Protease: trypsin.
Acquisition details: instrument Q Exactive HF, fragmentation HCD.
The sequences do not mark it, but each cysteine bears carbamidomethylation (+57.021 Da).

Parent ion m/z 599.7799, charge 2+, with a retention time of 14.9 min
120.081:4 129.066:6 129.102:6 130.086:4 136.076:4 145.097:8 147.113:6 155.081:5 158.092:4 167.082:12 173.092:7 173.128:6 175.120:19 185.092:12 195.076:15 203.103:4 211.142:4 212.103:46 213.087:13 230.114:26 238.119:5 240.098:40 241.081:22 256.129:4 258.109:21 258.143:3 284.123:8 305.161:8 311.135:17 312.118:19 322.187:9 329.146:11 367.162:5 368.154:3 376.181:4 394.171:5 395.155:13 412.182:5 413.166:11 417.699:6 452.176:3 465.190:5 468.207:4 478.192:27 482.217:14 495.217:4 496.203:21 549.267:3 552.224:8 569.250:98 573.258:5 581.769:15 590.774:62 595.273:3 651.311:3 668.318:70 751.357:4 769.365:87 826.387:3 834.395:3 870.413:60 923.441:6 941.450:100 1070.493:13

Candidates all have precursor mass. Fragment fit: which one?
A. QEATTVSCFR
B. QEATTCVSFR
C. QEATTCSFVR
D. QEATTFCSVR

Pick A, QEATTVSCFR. Count of matched b and y ions: 11 for A, 9 for B, 8 for C and 8 for D.

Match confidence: 0.99
Assignments: 941.45 -> y8, 569.25 -> y4, 769.37 -> y6, 668.32 -> y5, 590.77 -> parent-H2O++, 870.41 -> y7, 240.10 -> b2-H2O, 230.11 -> a2, 241.08 -> b2-NH3, 258.11 -> b2, 175.12 -> y1, 312.12 -> b3-NH3, 311.14 -> b3-H2O, 482.22 -> y3, 1070.49 -> y9, 185.09 -> int TT-H2O, 329.15 -> b3, 413.17 -> b4-NH3, 322.19 -> y2, 145.10 -> int AT-CO, 305.16 -> y2-NH3, 552.22 -> y4-NH3, 173.09 -> int AT, 923.44 -> y8-H2O, 465.19 -> y3-NH3, 155.08 -> int AT-H2O, 412.18 -> b4-H2O, 158.09 -> y1-NH3, 751.36 -> y6-H2O, 203.10 -> int TT, 120.08 -> immonium F, 376.18 -> y6-H2O++